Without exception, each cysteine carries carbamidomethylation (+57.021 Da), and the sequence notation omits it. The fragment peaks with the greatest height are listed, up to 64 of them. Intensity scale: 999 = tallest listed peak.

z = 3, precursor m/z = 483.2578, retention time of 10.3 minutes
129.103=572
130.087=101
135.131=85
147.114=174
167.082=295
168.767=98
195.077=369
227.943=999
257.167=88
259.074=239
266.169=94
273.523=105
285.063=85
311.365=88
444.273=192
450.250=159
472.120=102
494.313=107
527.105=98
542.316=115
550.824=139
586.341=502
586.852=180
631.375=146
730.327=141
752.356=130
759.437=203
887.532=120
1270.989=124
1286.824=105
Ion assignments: y1 147.11, y5 631.38, y6 759.44, y7 887.53, y7^2 444.27, y9^2 550.82, y10^2 586.34, y1-H2O 129.10, y1-NH3 130.09, y9-NH3^2 542.32, b2-H2O 259.07
What it could be:
  EM(ox)ANVKQENKLK | very strong, 99%
Formula: C60H106N18O21S
Calculated mass: 1446.7501 Da
Matched intensity: 42%
Order taken from the database: E1-M2, N4-V5, E8-L11

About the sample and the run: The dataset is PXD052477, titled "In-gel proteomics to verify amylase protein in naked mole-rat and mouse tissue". Species listed for the study: Mus musculus and Heterocephalus glaber. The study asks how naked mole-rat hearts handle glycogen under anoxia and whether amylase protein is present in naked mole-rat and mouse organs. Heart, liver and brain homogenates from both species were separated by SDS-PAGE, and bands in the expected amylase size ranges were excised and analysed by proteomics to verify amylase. Sample conditions: extract: in-gel tryptic digest. The peptides come from proteins digested with trypsin. Setup: Orbitrap Exploris 480, HCD.